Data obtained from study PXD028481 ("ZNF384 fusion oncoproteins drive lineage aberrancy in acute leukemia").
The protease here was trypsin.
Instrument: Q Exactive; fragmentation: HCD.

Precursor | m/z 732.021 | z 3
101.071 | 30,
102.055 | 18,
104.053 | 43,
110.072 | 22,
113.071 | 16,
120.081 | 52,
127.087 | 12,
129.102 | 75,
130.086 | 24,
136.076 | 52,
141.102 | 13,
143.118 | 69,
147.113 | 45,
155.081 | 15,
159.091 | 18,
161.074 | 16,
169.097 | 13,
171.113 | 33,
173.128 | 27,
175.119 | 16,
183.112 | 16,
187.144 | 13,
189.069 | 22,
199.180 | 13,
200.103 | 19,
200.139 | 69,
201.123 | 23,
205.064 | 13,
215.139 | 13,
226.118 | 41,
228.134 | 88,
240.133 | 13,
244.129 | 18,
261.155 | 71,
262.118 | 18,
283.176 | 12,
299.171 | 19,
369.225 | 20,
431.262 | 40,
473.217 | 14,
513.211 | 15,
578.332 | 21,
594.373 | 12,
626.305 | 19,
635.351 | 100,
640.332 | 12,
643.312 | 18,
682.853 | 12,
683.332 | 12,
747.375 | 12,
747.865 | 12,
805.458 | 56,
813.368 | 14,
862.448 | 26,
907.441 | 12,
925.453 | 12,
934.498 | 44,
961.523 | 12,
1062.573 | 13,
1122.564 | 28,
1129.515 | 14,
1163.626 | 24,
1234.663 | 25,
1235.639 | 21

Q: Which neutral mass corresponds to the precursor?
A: That works out to 2193.041 Da: (m/z − 1.00728) × 3.

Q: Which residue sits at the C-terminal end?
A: K = lysine.

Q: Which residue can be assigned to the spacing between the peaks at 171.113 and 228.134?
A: The step is 57.021; glycine (G) has residue mass 57.021 and matches it.

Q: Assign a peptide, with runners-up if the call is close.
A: GIGMGNIGPAGM(+15.99)GMEGIGFGINK
Confidence: 95%
Could also be: nothing close

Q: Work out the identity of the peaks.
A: 102.06 (imm E), 104.05 (imm M), 120.08 (imm F), 127.09 (int GP-28), 129.10 (y1-18), 130.09 (y1-17), 141.10 (int PA-28), 143.12 (a2), 147.11 (y1), 155.08 (int GP), 161.07 (int GM-28), 169.10 (int PA), 171.11 (b2), 189.07 (int GM), 200.14 (a3), 205.06 (int GM(+15.99)), 226.12 (int GPA), 228.13 (b3), 244.13 (y2-17), 261.16 (y2), 262.12 (int GFG), 431.26 (y4), 513.21 (b6-17), 578.33 (y5), 635.35 (y6), 747.87 (y15^2), 805.46 (y8), 907.44 (b11-18), 925.45 (b11), 934.50 (y9), 1122.56 (y11), 1129.52 (b13)

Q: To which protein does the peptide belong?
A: Heterogeneous nuclear ribonucleoprotein M (HNRNPM, P52272), residues 323 to 345.

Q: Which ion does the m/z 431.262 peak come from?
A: m/z 431.262: y4, the last 4 residues (GINK), charge 1+.

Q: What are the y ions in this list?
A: y1, y2, y4, y5, y6, y8, y9, y11 and y15.